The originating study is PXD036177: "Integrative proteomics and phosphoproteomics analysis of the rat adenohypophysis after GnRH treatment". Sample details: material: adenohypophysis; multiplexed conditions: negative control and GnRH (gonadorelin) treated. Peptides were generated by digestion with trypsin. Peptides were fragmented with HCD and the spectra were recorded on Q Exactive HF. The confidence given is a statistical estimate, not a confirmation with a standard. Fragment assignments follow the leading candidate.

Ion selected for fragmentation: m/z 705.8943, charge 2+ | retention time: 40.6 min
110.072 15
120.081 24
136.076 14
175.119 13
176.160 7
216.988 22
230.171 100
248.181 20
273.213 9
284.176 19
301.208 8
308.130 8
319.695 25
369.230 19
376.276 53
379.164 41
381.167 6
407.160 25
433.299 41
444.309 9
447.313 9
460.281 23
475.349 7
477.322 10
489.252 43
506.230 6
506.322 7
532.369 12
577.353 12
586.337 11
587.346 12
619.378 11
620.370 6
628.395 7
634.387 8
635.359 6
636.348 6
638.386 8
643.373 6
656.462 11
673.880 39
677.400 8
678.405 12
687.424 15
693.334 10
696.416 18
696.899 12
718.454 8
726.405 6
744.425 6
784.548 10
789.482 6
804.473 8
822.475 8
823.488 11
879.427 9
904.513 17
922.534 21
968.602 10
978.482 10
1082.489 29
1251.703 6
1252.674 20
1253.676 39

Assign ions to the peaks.
y1 +K(tmt) (376.276), y2 +G (433.299), y3 +V (532.369), y4 +W (718.454), y6 +GF (922.534), b3 +(tmt)-GSD (489.252), b5 +GF (693.334), b6 +W (879.427), b7 +V (978.482), parent-H2O++ (696.899), SDGF internal (407.160), F immonium (120.081), whole tag (230.171)

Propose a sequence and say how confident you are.
(tmt)-GSDGFWVGK(tmt) [almost certain, 99%]

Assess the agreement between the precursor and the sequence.
The calculated m/z equals 705.8927; accordingly, the error equals +2.2 ppm.

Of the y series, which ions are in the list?
y1, y2, y3, y4 and y6.